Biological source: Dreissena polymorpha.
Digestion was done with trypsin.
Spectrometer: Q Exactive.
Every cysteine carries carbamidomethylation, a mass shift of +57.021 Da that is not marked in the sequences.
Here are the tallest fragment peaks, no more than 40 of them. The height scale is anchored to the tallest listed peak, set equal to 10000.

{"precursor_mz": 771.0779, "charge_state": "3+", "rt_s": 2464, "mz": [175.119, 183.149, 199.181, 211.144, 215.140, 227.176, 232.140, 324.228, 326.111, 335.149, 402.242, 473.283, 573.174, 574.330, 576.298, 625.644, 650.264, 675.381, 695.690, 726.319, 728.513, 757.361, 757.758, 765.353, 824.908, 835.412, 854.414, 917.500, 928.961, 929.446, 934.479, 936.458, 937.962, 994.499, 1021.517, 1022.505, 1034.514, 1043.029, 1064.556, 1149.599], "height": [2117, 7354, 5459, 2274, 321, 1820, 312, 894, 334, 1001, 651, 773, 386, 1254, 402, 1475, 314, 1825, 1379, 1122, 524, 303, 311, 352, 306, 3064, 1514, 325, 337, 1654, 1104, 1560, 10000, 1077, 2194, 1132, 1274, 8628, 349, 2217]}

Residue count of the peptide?
It contains 21 residues.

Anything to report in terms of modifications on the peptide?
The answer is no.

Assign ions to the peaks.
175.119  y1+
232.140  y2+
402.242  y4+
473.283  y5+
574.330  y6+
675.381  y7+
835.412  y8+
934.479  y9+
1021.517  y10+
1149.599  y11+
824.908  y15++
937.962  y17++
994.499  y18++
1043.029  y19++
695.690  y19+++
227.176  b2+
324.228  b3+
928.961  y17-H2O++
929.446  y17-NH3++
1034.514  y19-NH3++
199.181  a2+
183.149  int. LP-CO
211.144  int. LP
726.319  int. PERNND

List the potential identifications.
LLPIPERNNDKSVCTTAAVGR
How sure: 0.99